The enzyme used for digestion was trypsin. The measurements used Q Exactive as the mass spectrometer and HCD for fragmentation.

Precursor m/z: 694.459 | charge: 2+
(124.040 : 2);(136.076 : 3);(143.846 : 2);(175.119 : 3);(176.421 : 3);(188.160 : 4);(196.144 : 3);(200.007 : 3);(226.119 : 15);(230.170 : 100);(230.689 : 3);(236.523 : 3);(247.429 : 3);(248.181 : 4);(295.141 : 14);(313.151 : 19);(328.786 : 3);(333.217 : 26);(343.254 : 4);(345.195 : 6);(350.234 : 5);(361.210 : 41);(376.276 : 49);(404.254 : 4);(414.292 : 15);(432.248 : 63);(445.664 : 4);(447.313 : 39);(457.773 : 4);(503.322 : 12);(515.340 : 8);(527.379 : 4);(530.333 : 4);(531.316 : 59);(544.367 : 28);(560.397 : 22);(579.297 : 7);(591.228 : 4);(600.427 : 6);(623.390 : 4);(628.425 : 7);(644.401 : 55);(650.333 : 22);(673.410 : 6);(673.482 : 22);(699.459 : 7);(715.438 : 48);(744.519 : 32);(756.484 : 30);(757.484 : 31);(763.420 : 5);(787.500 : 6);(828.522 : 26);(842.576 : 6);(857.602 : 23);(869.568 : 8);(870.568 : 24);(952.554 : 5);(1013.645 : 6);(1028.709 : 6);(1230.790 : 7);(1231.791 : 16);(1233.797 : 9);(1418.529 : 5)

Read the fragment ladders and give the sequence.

With m/z 694.459 and charge 2+, the precursor has a neutral mass of 1386.903 Da.

From a start of water plus a proton (19.018), the y ions read from the C-terminal end:
y1 376.276: +357.258 = K(+229.16)
y2 447.313: +71.037 = A
y3 560.397: +113.084 = L/I
y4 673.482: +113.085 = L/I
y5 744.519: +71.037 = A
y6 857.602: +113.083 = L/I
How far from the last y ion to MH+? 530.31 = residues not identified by this step

b series, N-terminal residue first, counted from a proton (1.007):
b1 361.210: +360.203 = M with the terminal +229.16
b2 432.248: +71.038 = A
b3 531.316: +99.068 = V
b4 644.401: +113.085 = L/I
b5 715.438: +71.037 = A
b6 828.522: +113.084 = L/I
What remains between the final b ion and the whole peptide (MH+, less water)? 541.38 = residues not identified by this step

Match: (tmt)-MAVLALLAK(tmt), calculated mass 1386.904 Da. These steps cannot tell L from I.

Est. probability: 99%
Fragment assignments: 230.170 whole tag; 333.217 a1; 361.210 b1; 376.276 y1; 404.254 a2; 432.248 b2; 447.313 y2; 503.322 a3; 531.316 b3; 560.397 y3; 644.401 b4; 673.482 y4; 715.438 b5; 744.519 y5; 828.522 b6; 857.602 y6